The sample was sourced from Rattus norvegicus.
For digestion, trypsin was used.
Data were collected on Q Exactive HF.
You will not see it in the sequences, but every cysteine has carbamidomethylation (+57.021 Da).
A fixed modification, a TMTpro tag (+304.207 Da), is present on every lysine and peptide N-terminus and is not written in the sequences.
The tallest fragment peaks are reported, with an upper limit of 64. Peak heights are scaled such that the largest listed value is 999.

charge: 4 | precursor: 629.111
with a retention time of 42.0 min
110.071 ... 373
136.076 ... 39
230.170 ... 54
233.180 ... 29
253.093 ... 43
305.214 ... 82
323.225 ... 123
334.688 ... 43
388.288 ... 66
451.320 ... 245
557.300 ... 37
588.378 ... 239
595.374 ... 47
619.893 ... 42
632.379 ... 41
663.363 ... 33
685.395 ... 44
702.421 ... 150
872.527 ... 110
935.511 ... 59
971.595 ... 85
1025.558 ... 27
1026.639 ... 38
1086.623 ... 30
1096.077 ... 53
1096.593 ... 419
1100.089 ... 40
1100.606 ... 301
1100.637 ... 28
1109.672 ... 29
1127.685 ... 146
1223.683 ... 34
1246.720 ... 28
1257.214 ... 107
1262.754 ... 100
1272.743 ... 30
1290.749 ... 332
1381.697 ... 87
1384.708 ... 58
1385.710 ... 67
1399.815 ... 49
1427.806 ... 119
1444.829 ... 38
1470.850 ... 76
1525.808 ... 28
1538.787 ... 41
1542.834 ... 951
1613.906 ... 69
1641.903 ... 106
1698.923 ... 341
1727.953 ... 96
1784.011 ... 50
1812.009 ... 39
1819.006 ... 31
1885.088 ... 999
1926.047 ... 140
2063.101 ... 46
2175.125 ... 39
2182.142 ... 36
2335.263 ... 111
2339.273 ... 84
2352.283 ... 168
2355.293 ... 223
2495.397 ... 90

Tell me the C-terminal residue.
Lysine, i.e. K.

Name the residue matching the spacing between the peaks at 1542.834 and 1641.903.
With a residue mass of 99.068, valine (V) matches the gap of 99.069.

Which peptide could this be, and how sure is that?
GNRPAILTYHDVGLNHK [99%]

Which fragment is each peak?
m/z 1542.83: b11
m/z 110.07: H immonium
m/z 1698.92: b13
m/z 1290.75: b9
m/z 451.32: y1
m/z 588.38: y2
m/z 702.42: y3
m/z 1127.69: b8
m/z 1926.05: b15
m/z 1427.81: b10
m/z 872.53: y5
m/z 1257.21: parent²⁺
m/z 1641.90: b12
m/z 1262.75: a9
m/z 971.60: y6
m/z 305.21: tag ion
m/z 1613.91: a12
m/z 1784.01: a14
m/z 1399.82: a10
m/z 2063.10: b16
m/z 685.40: y3-NH3
m/z 253.09: internal HD
m/z 632.38: b3
m/z 136.08: Y immonium
m/z 1812.01: b14
m/z 1026.64: b7
m/z 1223.68: y8
m/z 1086.62: y7
m/z 1272.74: b9-H2O
m/z 1109.67: b8-H2O
m/z 1525.81: b11-NH3

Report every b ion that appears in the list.
b3, b7, b8, b9, b10, b11, b12, b13, b14, b15 and b16.

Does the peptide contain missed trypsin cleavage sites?
No site was missed.

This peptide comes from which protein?
Protein NDRG4 (Ndrg4, Q9Z2L9), residues 28 to 44.